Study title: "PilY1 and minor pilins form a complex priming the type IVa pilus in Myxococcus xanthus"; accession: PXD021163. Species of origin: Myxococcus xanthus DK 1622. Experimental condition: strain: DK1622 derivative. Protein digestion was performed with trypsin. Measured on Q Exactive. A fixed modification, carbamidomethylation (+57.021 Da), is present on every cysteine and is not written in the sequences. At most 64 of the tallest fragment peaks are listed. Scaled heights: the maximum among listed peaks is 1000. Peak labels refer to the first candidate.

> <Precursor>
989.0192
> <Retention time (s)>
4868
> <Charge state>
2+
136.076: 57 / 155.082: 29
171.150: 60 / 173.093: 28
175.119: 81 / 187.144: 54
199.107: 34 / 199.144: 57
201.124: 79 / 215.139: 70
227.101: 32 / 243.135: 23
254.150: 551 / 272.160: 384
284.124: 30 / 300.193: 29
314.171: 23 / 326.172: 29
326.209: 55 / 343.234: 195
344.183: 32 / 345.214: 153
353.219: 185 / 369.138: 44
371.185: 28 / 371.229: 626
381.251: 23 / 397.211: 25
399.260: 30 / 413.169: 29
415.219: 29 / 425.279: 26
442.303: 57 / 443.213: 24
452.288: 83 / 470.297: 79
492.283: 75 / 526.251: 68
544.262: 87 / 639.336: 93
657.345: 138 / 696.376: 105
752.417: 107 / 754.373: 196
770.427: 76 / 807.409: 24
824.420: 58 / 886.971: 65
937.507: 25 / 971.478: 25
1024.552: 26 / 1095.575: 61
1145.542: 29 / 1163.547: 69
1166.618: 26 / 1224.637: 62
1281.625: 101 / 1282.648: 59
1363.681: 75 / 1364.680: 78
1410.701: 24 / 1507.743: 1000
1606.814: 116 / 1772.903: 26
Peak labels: 155.082 = b2-H2O, 171.150 = internal VV-CO, 173.093 = b2, 199.107 = internal PT, 199.144 = internal VV, 201.124 = internal TV, 227.101 = internal PE, 254.150 = b3-H2O, 272.160 = b3, 284.124 = internal PEG, 300.193 = internal TVV, 326.172 = internal VPE, 343.234 = a4, 345.214 = y3, 353.219 = b4-H2O, 371.229 = b4, 399.260 = internal TVVV, 413.169 = internal PEGE, 442.303 = a5, 452.288 = b5-H2O, 470.297 = b5, 492.283 = y4, 696.376 = y6, 754.373 = y14²⁺, 807.409 = y7-NH3, 824.420 = y7, 937.507 = y8, 1024.552 = y9, 1095.575 = y10, 1224.637 = y11, 1281.625 = y12, 1410.701 = y13, 1507.743 = y14, 1606.814 = y15
Candidate sequences:
- ATVVVPEGEASIQGFFPTK | very high
Calculated monoisotopic mass: 1976.0255 Da
Matched intensity: 74%
Source protein: prolyl oligopeptidase (MXAN_3129, Q1D7P1)
Residues: 354-372
Precursor neutral mass: 1976.024 Da
Residues whose order the peaks leave open: A1-T2, G14-F15, P17-K19